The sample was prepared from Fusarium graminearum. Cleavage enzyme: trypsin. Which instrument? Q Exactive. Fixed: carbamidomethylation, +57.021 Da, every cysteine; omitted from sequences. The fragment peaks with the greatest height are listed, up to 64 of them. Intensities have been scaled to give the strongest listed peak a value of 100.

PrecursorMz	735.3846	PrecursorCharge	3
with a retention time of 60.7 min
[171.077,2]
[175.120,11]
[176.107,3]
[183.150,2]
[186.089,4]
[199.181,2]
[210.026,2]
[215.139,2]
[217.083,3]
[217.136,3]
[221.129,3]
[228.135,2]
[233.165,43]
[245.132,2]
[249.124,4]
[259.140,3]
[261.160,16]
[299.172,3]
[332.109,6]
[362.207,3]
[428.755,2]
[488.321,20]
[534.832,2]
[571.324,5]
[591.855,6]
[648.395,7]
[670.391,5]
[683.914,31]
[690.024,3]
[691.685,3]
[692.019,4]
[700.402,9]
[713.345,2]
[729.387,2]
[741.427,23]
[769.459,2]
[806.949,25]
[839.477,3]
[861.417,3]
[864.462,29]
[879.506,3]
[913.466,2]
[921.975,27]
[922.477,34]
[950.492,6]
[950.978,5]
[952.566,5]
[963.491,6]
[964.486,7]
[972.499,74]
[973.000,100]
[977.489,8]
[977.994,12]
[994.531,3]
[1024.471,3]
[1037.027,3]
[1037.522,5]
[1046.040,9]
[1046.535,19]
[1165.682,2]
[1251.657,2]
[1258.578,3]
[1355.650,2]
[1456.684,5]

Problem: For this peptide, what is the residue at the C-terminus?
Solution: Arginine, written R.

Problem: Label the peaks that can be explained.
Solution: 175.12: y1 +R, 488.32: y4 +VIT, 700.40: y6 +PD, 428.76: y7++ +R, 534.83: y9++ +VL, 591.86: y10++ +N, 648.40: y11++ +L, 683.91: y12++ +A, 741.43: y13++ +D, 806.95: y14++ +M, 864.46: y15++ +D, 921.98: y16++ +D, 972.50: y17++ +T, 1046.04: y18++ +F, 261.16: b2 +LF, 362.21: b3 +T, 259.14: y2-NH3, 839.48: y7-NH3, 952.57: y8-NH3, 1165.68: y10-NH3, 913.47: y16-NH3++, 963.49: y17-H2O++, 1037.03: y18-H2O++, 1037.52: y18-NH3++, 233.17: a2, 729.39: prec-H2O+++, 215.14: internal IT, 217.08: internal TD, 221.13: internal FT-CO, 228.14: internal LN, 249.12: internal FT, 299.17: internal ALN, 332.11: internal TDD, 922.48: y16++ isotope, 973.00: y17++ isotope, 1046.54: y18++ isotope

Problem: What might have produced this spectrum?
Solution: LFTDDMDALNVLRPDVITR
How sure: 99%